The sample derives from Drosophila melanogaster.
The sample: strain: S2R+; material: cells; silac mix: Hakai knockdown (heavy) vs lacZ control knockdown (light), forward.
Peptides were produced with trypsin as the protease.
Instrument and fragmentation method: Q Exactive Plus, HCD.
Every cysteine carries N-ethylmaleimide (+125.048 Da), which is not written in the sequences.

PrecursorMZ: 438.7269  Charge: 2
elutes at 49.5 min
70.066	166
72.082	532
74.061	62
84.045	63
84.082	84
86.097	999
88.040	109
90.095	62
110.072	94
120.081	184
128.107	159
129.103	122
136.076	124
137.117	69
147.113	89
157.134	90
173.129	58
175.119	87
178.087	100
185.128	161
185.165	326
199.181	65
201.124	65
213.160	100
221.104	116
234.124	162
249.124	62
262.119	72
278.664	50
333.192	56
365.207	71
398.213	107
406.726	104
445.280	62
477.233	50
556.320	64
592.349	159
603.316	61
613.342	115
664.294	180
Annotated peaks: 147.113 y1 +K | 333.192 y2 +W | 664.294 y5 +SDE | 213.160 b2 +VL | 129.103 y1-H2O | 185.165 a2 | 173.129 internal LS-CO | 201.124 internal LS | 72.082 imm V | 84.045 imm E-H2O | 84.082 imm K-NH3 | 86.097 imm L/I | 88.040 imm D
Rank 1: VLSDEWK (more likely than not)